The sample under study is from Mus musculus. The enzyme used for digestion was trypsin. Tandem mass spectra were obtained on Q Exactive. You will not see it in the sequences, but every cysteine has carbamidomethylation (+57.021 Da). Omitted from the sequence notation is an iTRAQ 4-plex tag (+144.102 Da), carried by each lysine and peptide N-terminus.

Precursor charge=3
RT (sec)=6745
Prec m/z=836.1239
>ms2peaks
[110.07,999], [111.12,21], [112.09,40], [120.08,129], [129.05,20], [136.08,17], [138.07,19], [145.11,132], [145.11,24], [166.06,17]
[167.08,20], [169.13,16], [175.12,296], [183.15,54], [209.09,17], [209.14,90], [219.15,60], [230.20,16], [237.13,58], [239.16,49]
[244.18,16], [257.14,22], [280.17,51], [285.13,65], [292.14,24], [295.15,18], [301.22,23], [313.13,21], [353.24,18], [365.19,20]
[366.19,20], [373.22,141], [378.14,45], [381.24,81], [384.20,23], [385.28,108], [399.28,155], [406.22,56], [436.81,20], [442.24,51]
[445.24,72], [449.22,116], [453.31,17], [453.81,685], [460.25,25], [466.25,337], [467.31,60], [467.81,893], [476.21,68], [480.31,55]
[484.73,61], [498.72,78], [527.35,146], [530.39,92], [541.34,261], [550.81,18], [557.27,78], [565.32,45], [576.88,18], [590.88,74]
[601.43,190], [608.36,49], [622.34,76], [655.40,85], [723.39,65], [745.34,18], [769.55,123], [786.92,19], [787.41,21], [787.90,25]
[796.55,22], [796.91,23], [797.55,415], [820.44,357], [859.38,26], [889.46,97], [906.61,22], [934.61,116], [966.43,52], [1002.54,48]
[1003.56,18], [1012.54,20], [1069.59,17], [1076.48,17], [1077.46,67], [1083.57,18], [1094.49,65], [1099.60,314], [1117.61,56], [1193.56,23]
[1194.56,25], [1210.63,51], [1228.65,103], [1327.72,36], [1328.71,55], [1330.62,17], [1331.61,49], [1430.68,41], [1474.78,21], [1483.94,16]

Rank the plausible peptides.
{"IKAPVHFVEPLS[Phospho]PTGVPGHR": "99%"}

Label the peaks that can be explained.
110.07,Imm-H
112.09,Imm-R-NH3
120.08,Imm-F
145.11,tag ion
175.12,y(1)
209.14,internal VH-CO
230.20,a(1)
237.13,internal VH
257.14,internal HF-CO
285.13,internal HF
292.14,internal PGH
295.15,y(2)-NH3
301.22,b(3)^2
378.14,internal PLS[Phospho]
384.20,internal VHF
399.28,b(5)^2
445.24,y(9)-H3PO4^2
449.22,y(4)-NH3
466.25,y(4)
467.81,b(6)^2
530.39,b(2)
541.34,b(7)^2
565.32,y(5)
590.88,b(8)^2
601.43,b(3)
622.34,y(6)
655.40,b(9)^2
723.39,y(7)
769.55,a(5)
797.55,b(5)
820.44,y(8)
889.46,y(9)-H3PO4
906.61,a(6)
934.61,b(6)
1002.54,y(10)-H3PO4
1012.54,b(16)-NH3^2
1069.59,b(17)^2
1099.60,y(11)-H3PO4
1228.65,y(12)-H3PO4
1327.72,y(13)-H3PO4
1328.71,y(13)-H3PO4 M+1
1474.78,y(14)-H3PO4

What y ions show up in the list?
y1, y4, y5, y6, y7 and y8.